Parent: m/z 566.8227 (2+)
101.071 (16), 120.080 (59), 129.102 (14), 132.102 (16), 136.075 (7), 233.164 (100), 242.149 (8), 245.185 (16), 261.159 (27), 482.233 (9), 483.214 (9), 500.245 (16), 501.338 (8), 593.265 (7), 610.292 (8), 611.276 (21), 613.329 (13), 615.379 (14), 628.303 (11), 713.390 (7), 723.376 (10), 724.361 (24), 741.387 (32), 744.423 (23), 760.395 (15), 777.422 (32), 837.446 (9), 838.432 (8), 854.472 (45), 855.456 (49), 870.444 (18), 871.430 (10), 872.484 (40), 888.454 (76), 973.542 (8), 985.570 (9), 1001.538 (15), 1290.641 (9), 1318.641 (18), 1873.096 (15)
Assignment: FLQENKQLL, probability 99%
Modified residues: none
Molecular formula: C52H85N13O15
Monoisotopic mass: 1131.6288 Da
Mass error: +1.8 ppm
Intensity explained: 69%
Cleavages seen: 8 of 8
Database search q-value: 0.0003
Neutral mass: 1131.631 Da
Order not fixed by the main ion series: none
Identified fragments: 101.07 is Q immonium, 120.08 is F immonium, 132.10 is y1, 233.16 is a2, 242.15 is int LQ, 245.19 is y2, 261.16 is b2, 500.25 is b4-H2O, 501.34 is y4, 615.38 is y5, 744.42 is y6, 760.40 is b6, 854.47 is y7-H2O, 855.46 is y7-NH3, 870.44 is b7-H2O, 871.43 is b7-NH3, 872.48 is y7, 888.45 is b7, 973.54 is a8, 985.57 is y8, 1001.54 is b8

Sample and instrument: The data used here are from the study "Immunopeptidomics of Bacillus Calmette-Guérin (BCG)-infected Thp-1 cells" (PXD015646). PMA-differentiated THP-1 cells infected with BCG-GFP; lysis, immunoprecipitation with W6/32 (HLA class I), acid elution, RP-HPLC cleanup into two pooled fractions (odd/even); nanoLC-MS/MS on Orbitrap Fusion Lumos, HCD, searched with no enzyme specificity. The sample: organism: Homo sapiens infected with Mycobacterium bovis BCG; strain: THP-1; material: macrophage-like cells (PMA-differentiated); treatment: infection with BCG-GFP; extract: HLA class I-bound peptides (W6/32 immunoprecipitation); fraction: pooled odd HPLC fractions. No protease was used to prepare these peptides. Acquisition instrument: Orbitrap Fusion Lumos.